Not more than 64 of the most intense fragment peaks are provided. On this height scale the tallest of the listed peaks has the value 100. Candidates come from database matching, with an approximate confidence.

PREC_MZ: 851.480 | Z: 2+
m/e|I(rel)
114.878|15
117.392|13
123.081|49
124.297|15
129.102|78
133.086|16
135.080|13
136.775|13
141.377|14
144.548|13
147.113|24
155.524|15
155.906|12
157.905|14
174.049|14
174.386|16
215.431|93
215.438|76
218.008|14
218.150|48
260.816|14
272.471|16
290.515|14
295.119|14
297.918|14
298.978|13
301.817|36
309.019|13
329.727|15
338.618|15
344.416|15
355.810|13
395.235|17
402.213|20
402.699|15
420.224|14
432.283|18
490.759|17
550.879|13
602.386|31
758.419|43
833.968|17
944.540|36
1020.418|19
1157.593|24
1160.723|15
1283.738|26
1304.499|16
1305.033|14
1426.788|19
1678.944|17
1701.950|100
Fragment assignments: 147.11 is y(1)+ +K | 218.15 is y(2)+ +A | 432.28 is y(4)+ +TI | 602.39 is y(6)+ +GI | 944.54 is y(9)+ +IND | 1426.79 is y(14)+ | 420.22 is b(4)+ | 758.42 is b(7)+ +PQI | 1157.59 is b(11)+ | 129.10 is y(1)-H2O+ | 402.21 is b(4)-H2O+ | 1701.95 is parent+
Proposed peptide: KFGSPQIINDGITIAK (prob. 0.99)
Mods: none | Calculated monoisotopic mass: 1700.9461 Da | Explained intensity: 36% | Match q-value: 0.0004 | Protein's organism: Synechocystis sp. | Order not fixed by the main ion series: K1-F2, G3-S4, P5-I7, I8-D10, T13-I14

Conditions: Species sampled: Synechocystis sp. PCC 6803. The study combined ribosome profiling and deep proteomics to identify nested genes in the cyanobacterium Synechocystis sp. PCC 6803. FLAG-tagged proteins, including nested-gene products and their host-gene products, with sfGFP-FLAG as control, were expressed from a rhamnose-inducible plasmid and subjected to anti-FLAG co-immunoprecipitation in triplicate. High-density culture, rhamnose induction 24 h, bead lysis, DDM solubilisation, anti-FLAG M2 co-IP, FLAG peptide elution; Lys-C/trypsin digestion, StageTip cleanup; EASY-nLC 1200 C18 36 min gradient, Q Exactive HF DDA top7 HCD. Recorded for this sample: strain: PCC 6803 wild type; material: cells; genotype: wild type carrying rhamnose-inducible FLAG-tagged protein plasmid; medium: CD medium, high-density cultivation; time: 24 h after rhamnose induction; extract: anti-FLAG co-immunoprecipitation eluate. The protease here was trypsin. The mass spectrometer used for acquisition was Q Exactive HF. Fragment m/z values are singly charged equivalents where a charge could be assigned, and as recorded otherwise.